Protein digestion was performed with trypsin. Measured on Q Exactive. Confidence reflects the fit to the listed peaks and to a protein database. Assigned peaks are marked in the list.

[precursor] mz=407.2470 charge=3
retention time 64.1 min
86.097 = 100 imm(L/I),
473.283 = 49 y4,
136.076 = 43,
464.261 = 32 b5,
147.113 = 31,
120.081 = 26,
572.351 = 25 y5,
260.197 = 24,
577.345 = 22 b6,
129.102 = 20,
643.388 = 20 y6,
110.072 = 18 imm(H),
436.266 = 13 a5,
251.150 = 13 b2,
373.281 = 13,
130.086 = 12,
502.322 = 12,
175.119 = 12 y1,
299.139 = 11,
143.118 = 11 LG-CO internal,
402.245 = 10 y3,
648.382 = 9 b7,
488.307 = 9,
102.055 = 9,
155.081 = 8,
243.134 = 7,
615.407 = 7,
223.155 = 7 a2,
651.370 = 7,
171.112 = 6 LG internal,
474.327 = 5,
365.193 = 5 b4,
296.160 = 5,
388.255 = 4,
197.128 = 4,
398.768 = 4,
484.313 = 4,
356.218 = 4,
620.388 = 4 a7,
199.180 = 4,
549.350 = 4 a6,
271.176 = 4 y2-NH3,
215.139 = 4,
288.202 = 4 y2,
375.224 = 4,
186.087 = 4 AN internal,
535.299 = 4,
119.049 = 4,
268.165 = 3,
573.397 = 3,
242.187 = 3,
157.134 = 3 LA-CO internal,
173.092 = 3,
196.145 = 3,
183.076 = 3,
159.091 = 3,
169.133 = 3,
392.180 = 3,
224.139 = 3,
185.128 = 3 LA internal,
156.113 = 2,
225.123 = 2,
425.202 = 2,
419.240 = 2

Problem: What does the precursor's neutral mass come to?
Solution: Take the m/z, subtract 1.00728, multiply what remains by 3, and you get 1218.719 Da.

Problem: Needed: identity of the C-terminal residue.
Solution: Residue: arginine (R).

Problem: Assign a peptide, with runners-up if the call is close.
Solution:
* HLGGVLAVANIR (prob. 99%)

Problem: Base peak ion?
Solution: The peak at m/z 86.097 belongs to imm(L/I), i.e. the immonium ion of leucine or isoleucine.

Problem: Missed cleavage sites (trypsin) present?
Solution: Missed cleavages: none.

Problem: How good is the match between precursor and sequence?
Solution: m/z calculated: 407.2472. Resulting error: -0.4 ppm.

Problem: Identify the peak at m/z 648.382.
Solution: m/z 648.382 = b7; the first 7 residues (HLGGVLA), charge 1+.